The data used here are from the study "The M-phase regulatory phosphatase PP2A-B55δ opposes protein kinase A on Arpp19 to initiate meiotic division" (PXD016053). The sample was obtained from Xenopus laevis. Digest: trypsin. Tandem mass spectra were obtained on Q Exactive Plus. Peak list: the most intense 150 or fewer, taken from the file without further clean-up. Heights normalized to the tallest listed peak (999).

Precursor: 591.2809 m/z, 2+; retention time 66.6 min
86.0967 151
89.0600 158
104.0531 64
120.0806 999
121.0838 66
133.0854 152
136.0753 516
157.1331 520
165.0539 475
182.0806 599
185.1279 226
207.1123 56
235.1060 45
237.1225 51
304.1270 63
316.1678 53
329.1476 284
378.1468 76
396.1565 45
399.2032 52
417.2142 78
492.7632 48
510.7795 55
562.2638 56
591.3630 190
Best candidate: AIMTYVSSFY, probability 0.99
Elemental formula: C56H80N10O16S | Monoisotopic mass: 1180.5474 Da | Explained intensity: 77% | Observed mass: 1180.547 Da | Cleavage: one end was not made by the enzyme | Order not shown by the fragments: A1-I2, Y5-S8
Peak assignments: 86.0967 (immonium L/I); 104.0531 (immonium M); 120.0806 (immonium F); 121.0838 (immonium F isotope); 136.0753 (immonium Y); 157.1331 (a2); 182.0806 (y1); 185.1279 (b2); 207.1123 (int. SF-CO); 235.1060 (int. SF); 316.1678 (b3); 329.1476 (y2); 378.1468 (int. MTY-H2O); 396.1565 (int. MTY); 399.2032 (b4-H2O); 417.2142 (b4); 562.2638 (b5-H2O)